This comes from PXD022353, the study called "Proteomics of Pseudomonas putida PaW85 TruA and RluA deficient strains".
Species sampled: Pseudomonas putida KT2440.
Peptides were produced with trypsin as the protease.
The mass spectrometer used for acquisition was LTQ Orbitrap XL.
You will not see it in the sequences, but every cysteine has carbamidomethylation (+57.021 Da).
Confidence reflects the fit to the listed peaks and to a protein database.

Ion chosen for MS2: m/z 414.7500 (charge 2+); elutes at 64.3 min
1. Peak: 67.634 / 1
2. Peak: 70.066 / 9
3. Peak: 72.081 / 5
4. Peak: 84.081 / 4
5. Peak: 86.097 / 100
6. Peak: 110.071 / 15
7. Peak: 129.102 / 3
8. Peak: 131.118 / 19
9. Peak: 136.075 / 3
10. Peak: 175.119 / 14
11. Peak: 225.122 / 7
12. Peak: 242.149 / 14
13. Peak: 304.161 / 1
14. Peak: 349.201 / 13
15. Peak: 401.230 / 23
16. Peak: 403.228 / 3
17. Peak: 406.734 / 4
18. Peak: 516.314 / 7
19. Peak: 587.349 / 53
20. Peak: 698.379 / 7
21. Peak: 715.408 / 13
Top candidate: LQALVER 90%; or IQALVER 5%
Elemental formula: C36H65N11O11
Error: -1.3 ppm
Explained intensity: 75%
Annotated peaks, taking the likeliest candidate:
175.12: y1+ +R
304.16: y2+ +E
403.23: y3+ +V
516.31: y4+ +L
587.35: y5+ +A
715.41: y6+ +Q
242.15: b2+ +LQ
698.38: y6-NH3+
349.20: y6-H2O++
225.12: b2-NH3+
72.08: immonium V
86.10: immonium L/I